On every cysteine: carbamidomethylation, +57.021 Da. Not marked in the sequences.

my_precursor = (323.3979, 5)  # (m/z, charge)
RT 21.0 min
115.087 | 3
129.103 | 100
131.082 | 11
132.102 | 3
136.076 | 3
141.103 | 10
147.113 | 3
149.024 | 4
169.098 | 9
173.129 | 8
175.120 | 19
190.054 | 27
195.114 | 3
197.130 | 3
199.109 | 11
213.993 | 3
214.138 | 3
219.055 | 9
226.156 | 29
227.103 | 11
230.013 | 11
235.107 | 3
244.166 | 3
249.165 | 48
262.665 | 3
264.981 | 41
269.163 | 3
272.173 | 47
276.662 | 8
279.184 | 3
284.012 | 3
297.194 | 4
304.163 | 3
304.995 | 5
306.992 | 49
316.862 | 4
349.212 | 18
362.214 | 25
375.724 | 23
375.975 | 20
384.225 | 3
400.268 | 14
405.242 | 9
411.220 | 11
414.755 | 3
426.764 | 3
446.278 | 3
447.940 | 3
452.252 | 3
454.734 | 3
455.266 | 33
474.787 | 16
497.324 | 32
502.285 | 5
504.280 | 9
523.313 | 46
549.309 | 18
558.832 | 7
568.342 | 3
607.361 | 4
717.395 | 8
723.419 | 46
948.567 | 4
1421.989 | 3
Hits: {"LSAKPAPPKPEPKPR": "45%", "LSAKPAPPKPEPRPK": "45%"}
Measured neutral mass: 1611.953 Da
Labelled peaks, taking the likeliest candidate: 141.103 (int. PA-CO); 169.098 (int. PA); 173.129 (a2); 175.120 (y1); 195.114 (int. PP); 199.109 (int. PE-CO); 226.156 (int. KP); 227.103 (int. PE); 244.166 (a3); 249.165 (y4(2+)); 272.173 (y2); 297.194 (int. AKP); 316.862 (y8(3+)); 349.212 (y9(3+)); 362.214 (y6(2+)); 384.225 (int. SAKP); 400.268 (y3); 405.242 (b12(3+)); 447.940 (b13(3+)); 452.252 (int. PKPE); 474.787 (y8(2+)); 497.324 (y4); 523.313 (y9(2+)); 549.309 (int. PPKPE); 558.832 (b11(2+)); 568.342 (b6); 607.361 (b12(2+)); 723.419 (y6); 948.567 (y8)

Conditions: The sample comes from Homo sapiens. Protein digestion was performed with trypsin. Spectra were acquired by HCD fragmentation.